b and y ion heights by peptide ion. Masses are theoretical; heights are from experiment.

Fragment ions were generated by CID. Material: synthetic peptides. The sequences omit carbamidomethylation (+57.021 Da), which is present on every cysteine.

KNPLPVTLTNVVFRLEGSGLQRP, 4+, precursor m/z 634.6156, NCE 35
243.15 2 b2+
272.17 4 y2+
329.19 2 y6++
357.70 2 y7++
371.54 1 y10+++
375.73 2 b7++
400.23 11 y3+
432.27 3 b8++
453.28 7 b4+
478.76 2 y9++
482.79 10 b9++
486.61 2 y13+++
513.31 8 y4+
524.63 2 y14+++
527.32 18 b14+++
539.82 7 b10++
550.33 5 b5+
556.81 9 y10++
558.31 5 y15+++
565.01 7 b15+++
570.34 17 y5+
589.35 62 b11++
596.00 6 y16+++
608.02 26 b16+++
627.03 1 b17+++
638.88 1 b12++
649.40 6 b6+
656.04 7 b18+++
657.37 4 y6+
662.71 1 y18+++
675.05 5 b19+++
679.88 62 y12++
695.06 4 y19+++
712.42 16 b13++
714.39 20 y7+
729.41 16 y13++
732.75 3 y20+++
750.45 6 b7+
755.43 7 b21+++
765.11 2 y21+++
786.44 22 y14++
790.47 17 b14++
803.12 3 y22+++
807.46 100 b22+++
836.96 14 y15++
843.43 4 y8+
847.01 7 b15++
863.53 3 b8+
893.50 5 y16++
911.53 11 b16++
940.04 5 b17++
944.03 2 y17++
956.52 2 y9+
964.58 1 b9+
983.56 3 b18++
1012.07 9 b19++

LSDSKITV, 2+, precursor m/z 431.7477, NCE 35
201.12 41 b2+
219.13 11 y2+
316.15 6 b3+
331.69 2 y6++
332.22 2 y3+
373.21 30 b7++
375.21 3 y7++
403.18 9 b4+
460.31 5 y4+
531.28 5 b5+
547.34 16 y5+
644.36 16 b6+
662.37 100 y6+
745.41 35 b7+
749.40 35 y7+

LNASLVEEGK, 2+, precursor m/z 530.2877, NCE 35
204.13 8 y2+
228.13 34 b2+
281.15 4 y5++
299.17 20 b3+
333.18 7 y3+
381.21 2 y7++
386.20 7 b4+
416.72 5 y8++
462.22 30 y4+
473.75 8 y9++
499.29 10 b5+
561.29 49 y5+
598.36 6 b6+
674.37 52 y6+
727.40 4 b7+
761.40 74 y7+
832.44 100 y8+
856.44 9 b8+
913.46 14 b9+
946.48 17 y9+

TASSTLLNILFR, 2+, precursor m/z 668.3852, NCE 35
260.12 3 b3+
322.19 100 y2+
347.16 1 b4+
435.27 43 y3+
448.20 4 b5+
495.31 1 y8++
548.36 18 y4+
561.29 17 b6+
582.34 19 y10++
662.40 57 y5+
775.48 82 y6+
788.41 5 b8+
888.57 33 y7+
901.50 21 b9+
989.61 14 y8+
1014.58 52 b10+
1076.65 9 y9+
1161.65 11 b11+
1163.68 18 y10+

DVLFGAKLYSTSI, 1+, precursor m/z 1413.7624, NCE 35
475.26 3 b4+
532.28 5 b5+
603.31 29 b6+
683.36 2 y6+
731.41 14 b7+
811.46 28 y7+
844.49 100 b8+
882.49 10 y8+
939.51 27 y9+
1007.56 92 b9+
1086.58 27 y10+
1094.59 28 b10+
1195.64 34 b11+
1199.67 23 y11+
1282.67 33 b12+
1298.74 39 y12+

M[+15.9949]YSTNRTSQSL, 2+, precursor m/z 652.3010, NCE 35
219.13 23 y2+
311.11 38 b2+
347.19 7 y3+
398.14 16 b3+
403.21 1 y7++
434.22 11 y4+
435.69 6 b7++
497.25 6 y9++
499.19 5 b4+
535.27 27 y5+
543.24 100 b9++
578.78 15 y10++
586.75 95 b10++
613.23 15 b5+
691.37 10 y6+
769.33 32 b6+
805.42 19 y7+
870.38 36 b7+
906.46 31 y8+
957.41 38 b8+
993.50 67 y9+
1085.47 49 b9+
1156.56 4 y10+

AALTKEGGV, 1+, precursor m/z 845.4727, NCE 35
256.17 1 b3+
357.21 24 b4+
361.17 1 y4+
485.31 17 b5+
489.27 31 y5+
590.31 39 y6+
614.35 100 b6+
671.37 39 b7+
703.40 26 y7+
728.39 37 b8+
774.44 2 y8+

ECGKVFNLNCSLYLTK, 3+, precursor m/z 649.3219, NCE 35
248.16 10 y2+
262.66 2 y4++
290.08 2 b2+
361.24 15 y3+
362.72 1 y6++
442.73 15 y7++
474.73 5 b8++
475.20 2 b4+
499.75 22 y8++
524.31 34 y4+
531.76 8 b9++
556.29 38 y9++
574.27 5 b5+
611.77 8 b10++
613.32 27 y10++
637.39 100 y5+
655.29 1 b11++
686.85 9 y11++
711.83 2 b12++
721.33 2 b6+
724.42 47 y6+
736.38 8 y12++
793.36 1 b13++
800.43 22 y13++
828.94 34 y14++
835.38 3 b7+
849.90 4 b14++
884.45 54 y7+
900.43 3 b15++
908.96 1 y15++
948.46 3 b8+
998.50 41 y8+
1062.50 1 b9+
1111.58 4 y9+
1225.62 2 y10+

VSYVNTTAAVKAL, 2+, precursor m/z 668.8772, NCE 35
203.14 4 y2+
331.23 100 y3+
350.17 12 b3+
430.30 19 y4+
444.76 1 y9++
449.24 19 b4+
494.30 3 y10++
501.34 25 y5+
563.28 8 b5+
567.81 10 b11++
572.38 29 y6+
575.83 35 y11++
603.33 57 b12++
619.34 12 y12++
673.42 2 y7+
765.38 6 b7+
774.47 27 y8+
836.41 8 b8+
888.51 79 y9+
907.45 20 b9+
987.58 29 y10+
1006.52 94 b10+
1134.62 17 b11+
1150.65 14 y11+
1205.65 4 b12+
1237.68 3 y12+

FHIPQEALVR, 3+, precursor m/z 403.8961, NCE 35
175.12 10 y1+
194.14 5 y3++
199.61 6 b3++
229.66 13 y4++
248.14 5 b4++
274.19 45 y2+
285.13 10 b2+
294.18 5 y5++
312.17 81 b5++
358.21 1 y6++
376.69 100 b6++
387.27 98 y3+
398.22 35 b3+
412.21 33 b7++
458.31 73 y4+
463.28 4 y8++
468.75 24 b8++
495.27 2 b4+
518.28 2 b9++
531.81 4 y9++
587.35 48 y5+
623.33 17 b5+
752.37 7 b6+
823.41 4 b7+

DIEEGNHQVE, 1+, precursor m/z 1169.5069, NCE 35
512.25 5 y4+
626.29 1 y5+
683.31 8 y6+
795.33 30 b7+
812.35 19 y7+
923.39 83 b8+
941.40 7 y8+
1022.45 100 b9+
1054.48 17 y9+